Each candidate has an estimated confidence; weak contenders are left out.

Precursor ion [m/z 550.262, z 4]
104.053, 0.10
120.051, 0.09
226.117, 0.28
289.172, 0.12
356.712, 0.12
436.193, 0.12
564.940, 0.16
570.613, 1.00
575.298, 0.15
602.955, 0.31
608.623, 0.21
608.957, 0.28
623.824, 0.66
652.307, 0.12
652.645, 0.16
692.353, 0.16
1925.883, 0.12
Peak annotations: 356.712 y7++, 575.298 y12++, 623.824 y13++, 692.353 y14++, 570.613 y17+++, 608.623 y18+++, 652.307 y19+++, 226.117 b3-H2O, 104.053 M immonium, 608.957 y18+++ isotope, 652.645 y19+++ isotope
Best candidate: GSVMNPNDHPHGGGEGRAPVGR
Confidence: 90%
Molecular formula: C89H140N34O30S
Cleavages seen: 7 of 21
Taxon: Eubacterium maltosivorans
Measured neutral mass: 2197.019 Da

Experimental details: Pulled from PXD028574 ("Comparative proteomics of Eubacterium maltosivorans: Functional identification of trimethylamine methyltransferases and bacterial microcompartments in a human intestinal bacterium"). Species sampled: Eubacterium maltosivorans. For digestion, trypsin was used. These are HCD spectra acquired on Orbitrap Exploris 480.